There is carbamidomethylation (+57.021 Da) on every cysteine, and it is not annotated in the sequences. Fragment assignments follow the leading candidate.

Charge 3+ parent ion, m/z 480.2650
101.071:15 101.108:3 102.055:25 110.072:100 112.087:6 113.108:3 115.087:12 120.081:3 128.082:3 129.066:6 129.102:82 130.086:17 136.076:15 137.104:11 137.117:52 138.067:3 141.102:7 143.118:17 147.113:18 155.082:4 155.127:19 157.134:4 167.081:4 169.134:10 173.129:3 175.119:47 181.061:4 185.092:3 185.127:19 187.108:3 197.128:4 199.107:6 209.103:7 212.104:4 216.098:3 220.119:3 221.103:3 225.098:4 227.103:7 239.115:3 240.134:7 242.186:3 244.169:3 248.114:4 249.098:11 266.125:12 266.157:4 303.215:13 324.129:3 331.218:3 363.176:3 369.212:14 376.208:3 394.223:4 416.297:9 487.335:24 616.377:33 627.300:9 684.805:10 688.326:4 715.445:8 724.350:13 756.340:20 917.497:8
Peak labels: 101.071 (immonium Q), 101.108 (a1), 102.055 (immonium E), 110.072 (immonium H), 112.087 (immonium R-NH3), 120.081 (b2-H2O(2+)), 175.119 (y1), 240.134 (b2-NH3), 244.169 (y4(2+)), 303.215 (y2), 376.208 (b3-H2O), 394.223 (b3), 416.297 (y3), 487.335 (y4), 616.377 (y5), 715.445 (y6), 917.497 (y8)
Best match: KQHQSDVEALKR
Chance of being right: 99%
Modified residues: none
Elemental formula: C60H103N21O20
Calculated monoisotopic mass: 1437.7688 Da
Precursor mass error: +3.0 ppm
Matched intensity: 39%
Bond coverage: 8 of 11
Source protein: TRIO and F-actin-binding protein (TRIOBP, Q9H2D6)
Location: 2189-2200
Neutral mass: 1437.773 Da
Order not fixed by the main ion series: K1-H3, S5-D6

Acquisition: Sample source (organism): Homo sapiens. The study compares proteomes of primary endometrial stromal cells to understand the molecular changes of endometriosis. Ectopic stromal cells from endometriotic lesions, eutopic stromal cells from women with endometriosis and eutopic stromal cells from control women were cultured and quantified against a spike-in SILAC standard. Each sample was fractionated and measured in several runs. Recorded for this sample: method: SILAC spike-in standard, Q Exactive LC-MS/MS. Digestion of the proteins employed trypsin. Fragmentation was done with HCD.